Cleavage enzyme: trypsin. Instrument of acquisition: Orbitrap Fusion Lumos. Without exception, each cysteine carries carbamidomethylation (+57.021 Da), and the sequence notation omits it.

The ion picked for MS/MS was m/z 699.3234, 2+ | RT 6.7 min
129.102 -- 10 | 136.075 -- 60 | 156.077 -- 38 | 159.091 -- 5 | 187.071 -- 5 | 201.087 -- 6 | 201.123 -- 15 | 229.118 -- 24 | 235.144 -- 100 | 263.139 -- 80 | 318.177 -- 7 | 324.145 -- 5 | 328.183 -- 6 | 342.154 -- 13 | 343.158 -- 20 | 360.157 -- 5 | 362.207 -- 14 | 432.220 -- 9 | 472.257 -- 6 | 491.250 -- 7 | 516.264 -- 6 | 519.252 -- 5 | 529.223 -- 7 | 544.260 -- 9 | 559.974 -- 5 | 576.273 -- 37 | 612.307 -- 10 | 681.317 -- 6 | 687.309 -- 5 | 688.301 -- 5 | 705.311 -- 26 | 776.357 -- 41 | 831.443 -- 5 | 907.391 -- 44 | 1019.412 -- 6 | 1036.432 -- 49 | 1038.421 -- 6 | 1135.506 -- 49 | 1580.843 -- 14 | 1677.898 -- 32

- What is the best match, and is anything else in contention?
  YVVEMAEGSNGNK - 99%

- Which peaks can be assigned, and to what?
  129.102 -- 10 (y1-H2O) | 136.075 -- 60 (imm(Y)) | 156.077 -- 38 (unknown) | 159.091 -- 5 (unknown) | 187.071 -- 5 (EG internal) | 201.087 -- 6 (AE internal) | 201.123 -- 15 (VE-CO internal) | 229.118 -- 24 (VE internal) | 235.144 -- 100 (a2) | 263.139 -- 80 (b2) | 318.177 -- 7 (y3) | 324.145 -- 5 (unknown) | 328.183 -- 6 (unknown) | 342.154 -- 13 (unknown) | 343.158 -- 20 (unknown) | 360.157 -- 5 (VEM internal) | 362.207 -- 14 (b3) | 432.220 -- 9 (y4) | 472.257 -- 6 (unknown) | 491.250 -- 7 (b4) | 516.264 -- 6 (unknown) | 519.252 -- 5 (y5) | 529.223 -- 7 (unknown) | 544.260 -- 9 (unknown) | 559.974 -- 5 (unknown) | 576.273 -- 37 (y6) | 612.307 -- 10 (unknown) | 681.317 -- 6 (unknown) | 687.309 -- 5 (y7-H2O) | 688.301 -- 5 (unknown) | 705.311 -- 26 (y7) | 776.357 -- 41 (y8) | 831.443 -- 5 (unknown) | 907.391 -- 44 (y9) | 1019.412 -- 6 (y10-NH3) | 1036.432 -- 49 (y10) | 1038.421 -- 6 (unknown) | 1135.506 -- 49 (y11) | 1580.843 -- 14 (unknown) | 1677.898 -- 32 (unknown)